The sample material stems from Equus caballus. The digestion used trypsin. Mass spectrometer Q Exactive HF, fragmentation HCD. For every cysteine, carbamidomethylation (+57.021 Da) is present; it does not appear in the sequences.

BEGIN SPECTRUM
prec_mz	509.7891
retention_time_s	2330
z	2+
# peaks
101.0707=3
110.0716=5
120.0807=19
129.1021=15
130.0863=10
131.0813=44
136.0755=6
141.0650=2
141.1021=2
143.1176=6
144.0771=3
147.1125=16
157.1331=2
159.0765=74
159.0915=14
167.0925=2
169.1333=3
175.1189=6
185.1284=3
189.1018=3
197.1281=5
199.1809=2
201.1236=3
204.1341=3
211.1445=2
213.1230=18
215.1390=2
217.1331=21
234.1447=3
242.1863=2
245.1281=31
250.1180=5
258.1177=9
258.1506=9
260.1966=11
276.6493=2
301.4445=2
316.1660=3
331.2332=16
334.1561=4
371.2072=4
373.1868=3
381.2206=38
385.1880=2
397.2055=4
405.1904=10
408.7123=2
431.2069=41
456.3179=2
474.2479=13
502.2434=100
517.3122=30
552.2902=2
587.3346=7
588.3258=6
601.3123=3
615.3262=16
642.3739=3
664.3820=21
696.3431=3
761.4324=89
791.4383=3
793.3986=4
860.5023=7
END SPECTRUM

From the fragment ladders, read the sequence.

Precursor: m/z 509.7891; charge: 2+; neutral mass: 1017.564 Da.

y ions read from the C-terminal end; the starting point is water plus a proton (19.018):
y1 147.1125: +128.0947 = K
y2 260.1966: +113.0841 = L/I
y3 331.2332: +71.0366 = A
y4 517.3122: +186.0790 = W
y5 664.3820: +147.0698 = F
y6 761.4324: +97.0504 = P
y7 860.5023: +99.0699 = V
From: last y ion; to: whole peptide (MH+); difference: 158.07 = possibly A + S, or G + T

So far the sequence reads {158.07}VPFWALK, with masses in place of the unread parts. Read L as L or I.

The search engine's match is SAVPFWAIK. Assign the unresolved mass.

SA weighs 158.069, for the gap of 158.07.
Whole peptide: calculated 1017.565 Da, measured 1017.564.

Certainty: 0.99
Matched peaks:
147.11 y1+
260.20 y2+
331.23 y3+
517.31 y4+
664.38 y5+
761.43 y6+
381.22 y6++
860.50 y7+
159.08 b2+
129.10 y1-H2O+
130.09 y1-NH3+
242.19 y2-H2O+
141.07 b2-H2O+
131.08 a2+
157.13 internal AI-CO
169.13 internal VP-CO
185.13 internal AI
197.13 internal VP
217.13 internal PF-CO
245.13 internal PF
334.16 internal FW
371.21 internal WAI
405.19 internal FWA
431.21 internal PFW
502.24 internal PFWA
615.33 internal PFWAI
120.08 immonium F
159.09 immonium W